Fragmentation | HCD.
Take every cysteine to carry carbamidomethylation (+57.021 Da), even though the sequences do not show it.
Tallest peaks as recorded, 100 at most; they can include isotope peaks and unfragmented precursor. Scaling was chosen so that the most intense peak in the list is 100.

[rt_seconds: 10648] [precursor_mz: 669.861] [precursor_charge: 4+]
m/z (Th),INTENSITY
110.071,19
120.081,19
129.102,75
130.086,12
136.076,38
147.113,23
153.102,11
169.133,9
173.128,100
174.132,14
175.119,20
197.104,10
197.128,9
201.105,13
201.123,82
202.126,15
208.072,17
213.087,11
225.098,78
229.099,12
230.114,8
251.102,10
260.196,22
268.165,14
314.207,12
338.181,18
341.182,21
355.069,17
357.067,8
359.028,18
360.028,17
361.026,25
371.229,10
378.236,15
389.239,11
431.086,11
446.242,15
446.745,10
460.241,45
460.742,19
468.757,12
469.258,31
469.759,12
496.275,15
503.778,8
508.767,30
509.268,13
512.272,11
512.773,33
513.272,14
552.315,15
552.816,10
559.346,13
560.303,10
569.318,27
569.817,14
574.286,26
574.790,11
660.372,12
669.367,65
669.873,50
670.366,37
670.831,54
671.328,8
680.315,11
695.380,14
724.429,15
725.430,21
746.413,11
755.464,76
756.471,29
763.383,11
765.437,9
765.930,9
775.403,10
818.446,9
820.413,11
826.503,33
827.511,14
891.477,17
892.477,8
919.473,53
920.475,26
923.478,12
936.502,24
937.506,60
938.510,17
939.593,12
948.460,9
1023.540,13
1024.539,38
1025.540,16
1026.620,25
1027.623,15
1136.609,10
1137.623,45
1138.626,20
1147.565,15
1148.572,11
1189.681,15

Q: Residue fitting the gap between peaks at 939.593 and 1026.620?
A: A residue mass of 87.032, that of serine (S), matches the observed gap of 87.027.

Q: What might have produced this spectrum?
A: SHLGRPDGVPMPDKYSLAPVAVELK
Assignment confidence: confident

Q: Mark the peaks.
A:
| m/z | ion |
|---|---|
| 110.07 | immonium H |
| 129.10 | y1-H2O |
| 130.09 | y1-NH3 |
| 136.08 | immonium Y |
| 147.11 | y1 |
| 197.10 | a2 |
| 225.10 | b2 |
| 260.20 | y2 |
| 268.17 | int. APV |
| 338.18 | b3 |
| 341.18 | int. PDK |
| 371.23 | y3-H2O |
| 378.24 | y7^2 |
| 389.24 | y3 |
| 460.24 | b9^2 |
| 460.74 | b9^2 13C |
| 496.28 | int. PVAVE |
| 508.77 | b10^2 |
| 509.27 | b10^2 13C |
| 559.35 | y5 |
| 574.29 | b11^2 |
| 574.79 | b11^2 13C |
| 755.46 | y7 |
| 756.47 | y7 13C |
| 763.38 | b7 |
| 765.44 | y14^2 |
| 826.50 | y8 |
| 827.51 | y8 13C |
| 891.48 | a9 |
| 892.48 | a9 13C |
| 919.47 | b9 |
| 920.48 | b9 13C |
| 939.59 | y9 |
| 1026.62 | y10 |
| 1027.62 | y10 13C |
| 1147.57 | b11 |
| 1148.57 | b11 13C |
| 1189.68 | y11 |

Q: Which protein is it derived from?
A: Phosphoglycerate kinase 2 (PGK2, P07205), residues 62 to 86.

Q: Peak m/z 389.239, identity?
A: The annotation at m/z 389.239 is y3, which stands for the last 3 residues (ELK), charge 1+.

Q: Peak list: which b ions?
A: b2, b3, b7, b9, b10 and b11.